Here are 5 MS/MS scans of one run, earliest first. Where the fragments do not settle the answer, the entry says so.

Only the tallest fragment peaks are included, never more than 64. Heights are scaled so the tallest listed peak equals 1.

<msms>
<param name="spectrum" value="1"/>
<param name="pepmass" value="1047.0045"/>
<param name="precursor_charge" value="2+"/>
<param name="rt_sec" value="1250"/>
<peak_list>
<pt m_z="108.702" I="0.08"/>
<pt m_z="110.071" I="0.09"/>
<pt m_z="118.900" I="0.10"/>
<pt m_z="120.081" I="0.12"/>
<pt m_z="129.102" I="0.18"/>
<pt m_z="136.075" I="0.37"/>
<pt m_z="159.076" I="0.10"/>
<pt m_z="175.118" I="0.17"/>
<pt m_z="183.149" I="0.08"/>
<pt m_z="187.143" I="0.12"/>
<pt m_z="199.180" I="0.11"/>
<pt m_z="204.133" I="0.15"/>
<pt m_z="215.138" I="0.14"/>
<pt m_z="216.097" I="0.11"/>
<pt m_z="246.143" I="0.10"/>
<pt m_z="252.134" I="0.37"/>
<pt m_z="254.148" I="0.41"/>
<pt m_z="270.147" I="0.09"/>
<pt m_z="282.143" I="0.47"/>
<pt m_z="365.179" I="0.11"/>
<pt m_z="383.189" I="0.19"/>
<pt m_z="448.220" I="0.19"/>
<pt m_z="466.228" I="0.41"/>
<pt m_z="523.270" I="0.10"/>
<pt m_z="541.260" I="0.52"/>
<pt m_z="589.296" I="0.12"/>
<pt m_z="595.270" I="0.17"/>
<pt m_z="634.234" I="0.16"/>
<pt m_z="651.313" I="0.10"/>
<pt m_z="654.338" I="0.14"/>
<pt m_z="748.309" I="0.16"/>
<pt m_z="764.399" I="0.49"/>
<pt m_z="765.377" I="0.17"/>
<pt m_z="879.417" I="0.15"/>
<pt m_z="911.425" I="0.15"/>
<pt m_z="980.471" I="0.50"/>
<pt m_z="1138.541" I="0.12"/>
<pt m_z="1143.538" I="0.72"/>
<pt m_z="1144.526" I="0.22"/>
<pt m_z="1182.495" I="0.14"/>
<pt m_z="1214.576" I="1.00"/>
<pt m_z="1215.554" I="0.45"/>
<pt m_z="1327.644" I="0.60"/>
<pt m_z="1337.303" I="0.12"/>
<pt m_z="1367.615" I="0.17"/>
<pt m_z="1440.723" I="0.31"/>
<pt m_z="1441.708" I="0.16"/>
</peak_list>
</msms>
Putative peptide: TNSDAYLLAYTDLQNSFR selected as M+1
Posterior probability: 99%
Other possibilities: n/a
Elemental formula: C92H138N24O32
Bonds covered: 11 of 17
Matched peaks:
ion	m/z
y1	175.118
y4	523.270
y5	651.313
y6	764.399
y7	879.417
y8	980.471
y9	1143.538
y10	1214.576
y11	1327.644
y12	1440.723
b2	216.097
b13	1441.708
b6-18	634.234
b7-17	748.309
imm(F)	120.081
imm(Y)	136.075

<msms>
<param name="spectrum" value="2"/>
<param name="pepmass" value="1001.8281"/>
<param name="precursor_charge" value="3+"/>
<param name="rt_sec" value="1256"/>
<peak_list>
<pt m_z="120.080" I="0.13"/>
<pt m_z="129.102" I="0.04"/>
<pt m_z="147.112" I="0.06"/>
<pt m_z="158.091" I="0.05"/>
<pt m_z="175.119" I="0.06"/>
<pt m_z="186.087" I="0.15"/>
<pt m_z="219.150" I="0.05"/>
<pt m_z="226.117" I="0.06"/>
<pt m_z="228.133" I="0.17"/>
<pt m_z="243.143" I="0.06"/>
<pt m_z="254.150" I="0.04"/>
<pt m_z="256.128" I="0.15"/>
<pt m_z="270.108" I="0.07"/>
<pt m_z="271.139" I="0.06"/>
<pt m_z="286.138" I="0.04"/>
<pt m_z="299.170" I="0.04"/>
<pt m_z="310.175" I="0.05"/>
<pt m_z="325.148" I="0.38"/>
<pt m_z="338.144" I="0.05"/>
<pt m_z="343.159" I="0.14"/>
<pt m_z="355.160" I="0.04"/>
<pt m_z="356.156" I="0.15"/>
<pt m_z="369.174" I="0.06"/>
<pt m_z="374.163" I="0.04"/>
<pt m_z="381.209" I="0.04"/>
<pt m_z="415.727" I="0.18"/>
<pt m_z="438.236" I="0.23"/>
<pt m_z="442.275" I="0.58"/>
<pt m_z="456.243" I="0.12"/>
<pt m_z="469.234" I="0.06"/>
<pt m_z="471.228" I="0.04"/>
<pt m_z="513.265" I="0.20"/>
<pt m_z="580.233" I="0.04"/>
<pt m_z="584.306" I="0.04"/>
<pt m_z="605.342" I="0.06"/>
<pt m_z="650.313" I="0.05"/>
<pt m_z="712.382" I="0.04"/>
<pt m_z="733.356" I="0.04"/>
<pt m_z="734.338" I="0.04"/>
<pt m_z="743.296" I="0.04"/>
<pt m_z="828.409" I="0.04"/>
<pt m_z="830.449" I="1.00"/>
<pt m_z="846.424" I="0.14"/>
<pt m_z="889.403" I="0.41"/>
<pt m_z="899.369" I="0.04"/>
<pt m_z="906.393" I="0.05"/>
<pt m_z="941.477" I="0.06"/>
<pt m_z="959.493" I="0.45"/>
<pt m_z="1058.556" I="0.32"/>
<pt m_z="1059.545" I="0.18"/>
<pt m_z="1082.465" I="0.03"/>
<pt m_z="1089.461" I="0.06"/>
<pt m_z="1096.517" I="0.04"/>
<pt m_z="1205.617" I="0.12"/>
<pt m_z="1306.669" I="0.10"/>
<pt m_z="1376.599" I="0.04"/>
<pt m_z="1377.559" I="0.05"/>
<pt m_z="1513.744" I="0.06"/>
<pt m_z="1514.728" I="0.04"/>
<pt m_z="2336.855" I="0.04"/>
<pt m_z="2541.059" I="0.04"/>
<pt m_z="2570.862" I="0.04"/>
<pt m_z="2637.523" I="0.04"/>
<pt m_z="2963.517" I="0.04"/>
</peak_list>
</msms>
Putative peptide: NASTIYTILGTNTDSGSTFVEPQYPGLR selected as M+1
Posterior probability: 70%
Other possibilities: NASTIYTILGTN[Deamidated]TDSGSTFVEPQYPGLR (20%)
The 1 Da shift has two readings: isotope or deamidation.
Matched peaks, assuming the first:
ion	m/z
y1	175.119
y4	442.275
y5	605.342
y7	830.449
y7^2+	415.727
y8	959.493
y9	1058.556
y10	1205.617
y11	1306.669
b2	186.087
b4	374.163
b6	650.313
y8-18	941.477
b4-18	356.156
b5-18	469.234
b7-18	733.356
b7-17	734.338
b8-18	846.424
a2	158.091
internal-PQ	226.117
internal-EPQ	355.160
imm(F)	120.080

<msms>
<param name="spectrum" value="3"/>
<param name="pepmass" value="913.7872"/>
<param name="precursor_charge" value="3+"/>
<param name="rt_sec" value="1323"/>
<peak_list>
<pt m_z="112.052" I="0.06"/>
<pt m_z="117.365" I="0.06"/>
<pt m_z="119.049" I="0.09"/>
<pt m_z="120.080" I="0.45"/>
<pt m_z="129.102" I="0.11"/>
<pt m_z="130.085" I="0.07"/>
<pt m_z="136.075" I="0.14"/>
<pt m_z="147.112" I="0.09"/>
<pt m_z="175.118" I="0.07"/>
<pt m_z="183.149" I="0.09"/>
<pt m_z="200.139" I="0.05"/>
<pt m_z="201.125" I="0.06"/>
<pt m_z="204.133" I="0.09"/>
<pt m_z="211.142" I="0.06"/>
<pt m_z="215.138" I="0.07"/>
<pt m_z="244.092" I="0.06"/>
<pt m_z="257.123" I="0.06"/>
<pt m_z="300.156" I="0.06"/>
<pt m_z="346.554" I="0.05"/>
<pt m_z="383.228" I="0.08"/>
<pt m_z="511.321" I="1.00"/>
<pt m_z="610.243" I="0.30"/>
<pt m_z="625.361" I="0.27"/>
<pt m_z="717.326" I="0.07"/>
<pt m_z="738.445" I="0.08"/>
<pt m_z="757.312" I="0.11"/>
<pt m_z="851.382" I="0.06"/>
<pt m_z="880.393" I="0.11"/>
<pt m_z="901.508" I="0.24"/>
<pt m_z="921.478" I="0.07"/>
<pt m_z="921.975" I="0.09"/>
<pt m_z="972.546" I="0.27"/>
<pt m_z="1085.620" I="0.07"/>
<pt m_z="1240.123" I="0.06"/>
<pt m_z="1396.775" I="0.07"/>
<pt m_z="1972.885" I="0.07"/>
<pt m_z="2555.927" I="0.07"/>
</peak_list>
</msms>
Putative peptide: AANLYNSYPPADNDFLAYINPPIGK selected as M+1
Posterior probability: 85%
Other possibilities: n/a
Elemental formula: C127H184N30O38
Bonds covered: 10 of 24
Matched peaks:
ion	m/z
y1	147.112
y2	204.133
y5	511.321
y6	625.361
y7	738.445
y8	901.508
y9	972.546
y10	1085.620
y17^2+	921.478
b3	257.123
y1-18	129.102
y1-17	130.085
internal-PI-28	183.149
internal-PI	211.142
internal-PPADND	610.243
imm(F)	120.080
imm(Y)	136.075
y17^2+ 13C	921.975

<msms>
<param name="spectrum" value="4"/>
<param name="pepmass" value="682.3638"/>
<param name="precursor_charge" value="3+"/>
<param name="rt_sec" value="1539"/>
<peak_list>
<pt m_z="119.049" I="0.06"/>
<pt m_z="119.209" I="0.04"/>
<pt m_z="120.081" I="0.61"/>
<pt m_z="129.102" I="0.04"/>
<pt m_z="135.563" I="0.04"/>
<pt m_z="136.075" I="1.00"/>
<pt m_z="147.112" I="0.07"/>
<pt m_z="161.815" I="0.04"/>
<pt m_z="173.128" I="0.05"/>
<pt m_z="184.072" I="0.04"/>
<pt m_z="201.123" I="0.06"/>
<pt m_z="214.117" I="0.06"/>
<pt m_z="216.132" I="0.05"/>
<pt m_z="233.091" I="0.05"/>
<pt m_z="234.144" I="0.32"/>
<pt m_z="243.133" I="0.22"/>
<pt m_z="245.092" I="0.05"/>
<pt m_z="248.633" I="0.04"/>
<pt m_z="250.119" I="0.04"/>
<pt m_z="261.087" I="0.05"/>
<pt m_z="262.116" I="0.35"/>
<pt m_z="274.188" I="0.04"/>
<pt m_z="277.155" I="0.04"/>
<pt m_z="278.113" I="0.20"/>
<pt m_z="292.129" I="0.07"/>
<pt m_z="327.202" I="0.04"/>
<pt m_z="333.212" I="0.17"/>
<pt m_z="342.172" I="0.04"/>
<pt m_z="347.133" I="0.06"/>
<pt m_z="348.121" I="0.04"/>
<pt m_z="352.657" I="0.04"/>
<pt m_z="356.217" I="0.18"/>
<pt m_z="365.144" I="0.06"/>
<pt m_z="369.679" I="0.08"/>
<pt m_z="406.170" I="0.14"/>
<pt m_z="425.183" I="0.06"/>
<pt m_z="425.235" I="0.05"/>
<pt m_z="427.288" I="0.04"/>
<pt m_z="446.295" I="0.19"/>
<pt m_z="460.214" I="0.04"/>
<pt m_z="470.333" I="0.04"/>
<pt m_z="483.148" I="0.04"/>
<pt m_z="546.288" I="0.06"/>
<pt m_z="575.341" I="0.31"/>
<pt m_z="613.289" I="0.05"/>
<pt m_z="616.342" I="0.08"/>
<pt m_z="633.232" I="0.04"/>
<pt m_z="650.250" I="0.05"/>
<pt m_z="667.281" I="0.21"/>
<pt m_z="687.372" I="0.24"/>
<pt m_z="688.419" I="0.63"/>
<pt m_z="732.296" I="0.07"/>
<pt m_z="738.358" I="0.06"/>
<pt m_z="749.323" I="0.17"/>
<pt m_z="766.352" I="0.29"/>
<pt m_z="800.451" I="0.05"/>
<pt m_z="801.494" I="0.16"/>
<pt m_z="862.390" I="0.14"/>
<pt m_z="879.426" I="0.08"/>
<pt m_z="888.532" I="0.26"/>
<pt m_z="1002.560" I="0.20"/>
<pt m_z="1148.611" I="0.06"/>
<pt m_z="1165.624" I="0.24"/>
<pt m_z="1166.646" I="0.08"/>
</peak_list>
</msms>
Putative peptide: FNYQNVIYNSLIEIVSK selected as M+1
Posterior probability: 99%
Other possibilities: n/a
Elemental formula: C95H146N22O28
Bonds covered: 13 of 16
Matched peaks:
ion	m/z
y1	147.112
y2	234.144
y3	333.212
y4	446.295
y5	575.341
y6	688.419
y7	801.494
y8	888.532
y10	1165.624
b2	262.116
b3	425.183
b5	667.281
b6	766.352
b7	879.426
y1-18	129.102
y2-18	216.132
y10-17	1148.611
b2-17	245.092
b5-17	650.250
b6-17	749.323
a6	738.358
internal-SL-28	173.128
internal-SL	201.123
internal-NV	214.117
internal-IE	243.133
internal-NY-28	250.119
internal-IY	277.155
internal-NY	278.113
internal-YQ	292.129
internal-NVI	327.202
internal-YNS-18	347.133
internal-LIE	356.217
internal-YNS	365.144
internal-NYQ	406.170
imm(F)	120.081
imm(Y)	136.075

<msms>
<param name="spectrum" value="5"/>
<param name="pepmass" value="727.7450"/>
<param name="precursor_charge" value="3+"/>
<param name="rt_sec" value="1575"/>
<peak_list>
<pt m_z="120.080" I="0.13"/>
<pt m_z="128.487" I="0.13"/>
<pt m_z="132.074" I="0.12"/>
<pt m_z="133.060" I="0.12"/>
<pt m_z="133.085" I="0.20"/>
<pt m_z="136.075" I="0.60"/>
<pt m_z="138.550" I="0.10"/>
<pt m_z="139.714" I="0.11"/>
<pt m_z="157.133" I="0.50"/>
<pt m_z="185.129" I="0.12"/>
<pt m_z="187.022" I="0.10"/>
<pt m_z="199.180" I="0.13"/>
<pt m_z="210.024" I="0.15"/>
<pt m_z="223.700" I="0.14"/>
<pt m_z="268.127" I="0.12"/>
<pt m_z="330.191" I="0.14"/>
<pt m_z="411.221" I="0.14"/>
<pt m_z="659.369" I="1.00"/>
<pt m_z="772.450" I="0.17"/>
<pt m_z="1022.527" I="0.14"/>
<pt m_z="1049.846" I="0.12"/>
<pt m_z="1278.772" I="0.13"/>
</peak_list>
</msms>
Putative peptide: AIPSSVTYLILSYLPSTINK selected as M+1
Posterior probability: 60%
Other possibilities: n/a
Matched peaks:
ion	m/z
y6	659.369
y6^2+	330.191
y7	772.450
b2	185.129
a2	157.133
imm(Y)	136.075

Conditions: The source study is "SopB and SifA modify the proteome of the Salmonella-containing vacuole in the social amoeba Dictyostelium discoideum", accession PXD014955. The study covers Dictyostelium discoideum and Salmonella enterica subsp. enterica serovar Typhimurium str. 14028S. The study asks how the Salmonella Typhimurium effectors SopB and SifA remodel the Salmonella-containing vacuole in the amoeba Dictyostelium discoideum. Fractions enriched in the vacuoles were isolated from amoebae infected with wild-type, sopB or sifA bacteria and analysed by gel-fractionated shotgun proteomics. Experimental condition: fraction: gel slice 5. The digest was prepared with trypsin. Setup: Q Exactive, HCD.